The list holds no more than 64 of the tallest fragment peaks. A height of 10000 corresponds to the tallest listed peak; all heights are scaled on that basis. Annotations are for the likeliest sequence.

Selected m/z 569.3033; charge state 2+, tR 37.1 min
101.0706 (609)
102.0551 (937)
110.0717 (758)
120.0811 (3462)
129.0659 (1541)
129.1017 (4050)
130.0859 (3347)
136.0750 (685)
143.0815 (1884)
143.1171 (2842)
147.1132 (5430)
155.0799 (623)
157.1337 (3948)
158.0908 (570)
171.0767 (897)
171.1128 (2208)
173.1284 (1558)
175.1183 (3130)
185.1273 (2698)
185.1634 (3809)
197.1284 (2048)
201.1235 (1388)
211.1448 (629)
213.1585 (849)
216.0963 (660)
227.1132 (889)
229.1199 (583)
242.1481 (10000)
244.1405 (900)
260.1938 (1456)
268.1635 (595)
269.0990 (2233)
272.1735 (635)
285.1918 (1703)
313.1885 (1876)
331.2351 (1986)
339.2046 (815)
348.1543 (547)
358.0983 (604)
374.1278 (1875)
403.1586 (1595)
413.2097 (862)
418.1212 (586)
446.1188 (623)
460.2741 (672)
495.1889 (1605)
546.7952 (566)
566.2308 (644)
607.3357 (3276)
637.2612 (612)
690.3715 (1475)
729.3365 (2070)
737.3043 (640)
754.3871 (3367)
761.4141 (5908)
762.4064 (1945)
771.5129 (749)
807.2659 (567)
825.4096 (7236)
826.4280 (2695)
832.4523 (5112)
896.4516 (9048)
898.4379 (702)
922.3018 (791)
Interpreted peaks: 147.1132 = y1 | 260.1938 = y2 | 331.2351 = y3 | 460.2741 = y4 | 607.3357 = y5 | 754.3871 = y6 | 825.4096 = y7 | 413.2097 = y7++ | 896.4516 = y8 | 129.0659 = b2 | 242.1481 = b3 | 313.1885 = b4 | 129.1017 = y1-H2O | 130.0859 = y1-NH3 | 761.4141 = y7-CH4SO | 832.4523 = y8-CH4SO | 101.0706 = a2 | 285.1918 = a4 | 143.0815 = internal-AA | 143.1171 = internal-GL-CO | 157.1337 = internal-LA-CO | 171.1128 = internal-GL | 185.1273 = internal-LA | 348.1543 = internal-FEA | 495.1889 = internal-AM[+15.9949]FE | 102.0551 = immonium E | 120.0811 = immonium F
Sequence: AGLAAM[+15.9949]FEAIK (99%)
Modifications: oxidation on M6
Molecular formula: C51H84N12O15S
Share of listed intensity explained: 67%
Source protein: Uncharacterized protein YqjE (yqjE, P54542)
Residues: 109-119
Taxon: Bacillus subtilis
Observed mass: 1136.592 Da
Order not shown by the fragments: A1-G2

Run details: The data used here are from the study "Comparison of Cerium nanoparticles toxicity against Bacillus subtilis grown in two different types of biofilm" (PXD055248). organism=Bacillus subtilis. Sample details: strain: NCIB3610. Peptides were generated by digestion with trypsin. Data were collected on Q Exactive.